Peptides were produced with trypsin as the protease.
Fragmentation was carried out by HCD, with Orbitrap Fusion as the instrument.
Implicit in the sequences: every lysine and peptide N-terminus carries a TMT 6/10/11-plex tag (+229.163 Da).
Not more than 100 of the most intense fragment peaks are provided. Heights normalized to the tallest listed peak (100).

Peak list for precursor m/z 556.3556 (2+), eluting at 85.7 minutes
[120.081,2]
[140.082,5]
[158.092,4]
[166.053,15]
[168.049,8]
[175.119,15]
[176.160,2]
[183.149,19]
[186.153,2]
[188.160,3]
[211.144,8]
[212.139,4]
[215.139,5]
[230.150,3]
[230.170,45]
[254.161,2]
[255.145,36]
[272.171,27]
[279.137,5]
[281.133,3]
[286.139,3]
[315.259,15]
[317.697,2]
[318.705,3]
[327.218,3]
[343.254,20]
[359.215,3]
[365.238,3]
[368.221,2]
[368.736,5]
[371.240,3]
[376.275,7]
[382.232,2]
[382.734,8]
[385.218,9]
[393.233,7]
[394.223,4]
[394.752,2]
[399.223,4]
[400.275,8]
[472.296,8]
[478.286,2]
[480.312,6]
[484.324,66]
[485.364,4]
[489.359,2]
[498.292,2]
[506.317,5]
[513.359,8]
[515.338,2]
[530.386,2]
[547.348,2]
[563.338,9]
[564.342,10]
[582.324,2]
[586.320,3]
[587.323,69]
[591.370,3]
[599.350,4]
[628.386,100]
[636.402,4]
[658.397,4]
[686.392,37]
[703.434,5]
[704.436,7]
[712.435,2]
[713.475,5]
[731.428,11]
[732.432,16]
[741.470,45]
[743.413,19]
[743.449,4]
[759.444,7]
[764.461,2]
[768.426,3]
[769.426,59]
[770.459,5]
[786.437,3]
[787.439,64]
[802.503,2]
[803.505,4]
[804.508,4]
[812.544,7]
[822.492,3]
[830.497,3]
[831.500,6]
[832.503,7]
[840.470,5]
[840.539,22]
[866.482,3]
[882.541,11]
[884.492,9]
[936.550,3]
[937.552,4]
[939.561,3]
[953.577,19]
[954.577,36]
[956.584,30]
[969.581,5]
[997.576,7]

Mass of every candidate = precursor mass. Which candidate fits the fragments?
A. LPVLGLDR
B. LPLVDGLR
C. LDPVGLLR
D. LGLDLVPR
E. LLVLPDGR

Answer: D
b and y ions that find a matching peak: 2 for A, 2 for B, 2 for C, 12 for D and 2 for E.

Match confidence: confident
Labelled peaks: [(158.092, "y1-NH3"), (175.119, "y1"), (230.170, "whole tag"), (254.161, "y2-H2O"), (255.145, "y2-NH3"), (272.171, "y2"), (286.139, "int. GLD"), (315.259, "a1"), (343.254, "b1"), (371.240, "y3"), (399.223, "int. GLDL"), (400.275, "b2"), (484.324, "y4"), (485.364, "a3"), (513.359, "b3"), (547.348, "prec-H2O 2+"), (582.324, "y5-NH3"), (599.350, "y5"), (628.386, "b4"), (712.435, "y6"), (713.475, "a5"), (741.470, "b5"), (812.544, "a6"), (840.539, "b6")]